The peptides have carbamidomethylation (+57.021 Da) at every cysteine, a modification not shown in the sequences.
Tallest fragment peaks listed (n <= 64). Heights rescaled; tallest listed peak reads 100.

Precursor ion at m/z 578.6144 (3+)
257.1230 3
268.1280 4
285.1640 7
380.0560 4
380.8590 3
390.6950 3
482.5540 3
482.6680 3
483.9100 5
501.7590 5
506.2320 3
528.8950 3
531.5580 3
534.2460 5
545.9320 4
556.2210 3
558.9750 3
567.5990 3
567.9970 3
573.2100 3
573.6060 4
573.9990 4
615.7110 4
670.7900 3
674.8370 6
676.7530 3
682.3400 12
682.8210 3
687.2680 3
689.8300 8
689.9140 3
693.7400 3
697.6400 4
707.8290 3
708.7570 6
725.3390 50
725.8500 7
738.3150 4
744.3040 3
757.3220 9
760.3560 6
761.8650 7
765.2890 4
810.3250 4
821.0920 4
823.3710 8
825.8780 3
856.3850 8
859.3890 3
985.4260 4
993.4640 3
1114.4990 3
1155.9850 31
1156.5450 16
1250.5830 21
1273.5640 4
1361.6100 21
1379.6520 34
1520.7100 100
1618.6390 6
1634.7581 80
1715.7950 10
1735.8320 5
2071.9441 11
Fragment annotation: 257.1230: int. NAA | 268.1280: b3-NH3 | 689.8300: y12++ | 725.3390: y13++ | 757.3220: y6 | 856.3850: y7 | 993.4640: y8 | 1250.5830: y11 | 1361.6100: y12-NH3 | 1520.7100: y14 | 1634.7581: y15
ID: VNAAQGTVHVCFSDTK (99%)
Modifications: only the fixed ones
Molecular formula: C73H116N22O25S
Precursor error: +0.6 ppm
Matched intensity: 50%
Bond coverage: 8 of 15
Residues the ladder does not order: G6-V8, C11-K16

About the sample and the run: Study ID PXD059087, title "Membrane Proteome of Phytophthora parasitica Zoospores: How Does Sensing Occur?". Organism of origin: Phytophthora nicotianae. Digestion was done with trypsin. The data come from timsTOF Pro.